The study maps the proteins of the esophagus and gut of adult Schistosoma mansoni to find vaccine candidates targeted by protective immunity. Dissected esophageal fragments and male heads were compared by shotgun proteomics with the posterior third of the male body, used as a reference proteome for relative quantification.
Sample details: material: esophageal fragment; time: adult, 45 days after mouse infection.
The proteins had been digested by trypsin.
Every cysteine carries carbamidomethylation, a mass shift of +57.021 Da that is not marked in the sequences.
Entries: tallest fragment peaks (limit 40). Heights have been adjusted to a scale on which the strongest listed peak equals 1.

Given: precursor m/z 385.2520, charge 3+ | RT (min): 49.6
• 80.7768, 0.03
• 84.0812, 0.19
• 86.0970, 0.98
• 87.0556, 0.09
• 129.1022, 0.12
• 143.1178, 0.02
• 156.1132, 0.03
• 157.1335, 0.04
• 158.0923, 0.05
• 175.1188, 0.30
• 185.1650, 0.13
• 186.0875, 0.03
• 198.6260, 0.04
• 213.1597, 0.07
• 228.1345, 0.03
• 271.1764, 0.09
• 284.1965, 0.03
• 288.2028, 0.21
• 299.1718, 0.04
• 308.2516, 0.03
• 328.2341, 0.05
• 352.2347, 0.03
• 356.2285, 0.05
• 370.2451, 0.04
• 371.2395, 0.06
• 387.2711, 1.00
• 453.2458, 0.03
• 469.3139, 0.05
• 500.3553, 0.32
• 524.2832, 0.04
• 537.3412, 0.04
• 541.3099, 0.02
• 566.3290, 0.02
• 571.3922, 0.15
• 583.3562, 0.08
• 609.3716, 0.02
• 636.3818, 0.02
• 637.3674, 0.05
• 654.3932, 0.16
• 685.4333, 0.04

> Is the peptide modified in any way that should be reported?
No.

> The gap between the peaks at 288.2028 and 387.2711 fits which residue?
The spacing comes out at 99.0683. That corresponds to valine (V), residue mass 99.0684.

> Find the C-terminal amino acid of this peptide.
R = arginine.

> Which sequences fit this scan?
GKGLLNAIVIR
Certainty: high

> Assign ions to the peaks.
175.12  y1
288.20  y2
387.27  y3
500.36  y4
571.39  y5
685.43  y6
356.23  b4
469.31  b5
583.36  b6
654.39  b7
158.09  y1-NH3
271.18  y2-NH3
370.25  y3-NH3
566.33  b6-NH3
636.38  b7-H2O
637.37  b7-NH3
328.23  a4
185.17  internal-IV-CO
186.09  internal-NA
213.16  internal-IV
228.13  internal-LN
284.20  internal-GLL
299.17  internal-LNA
84.08  immonium K-NH3
86.10  immonium L/I
87.06  immonium N

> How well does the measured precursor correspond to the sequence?
The calculated m/z is 385.2520, so the error is -0.1 ppm.

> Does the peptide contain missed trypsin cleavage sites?
Yes: after K2 (1 in all).

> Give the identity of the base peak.
It is y3 at m/z 387.2711: the last 3 residues (VIR), charge 1+.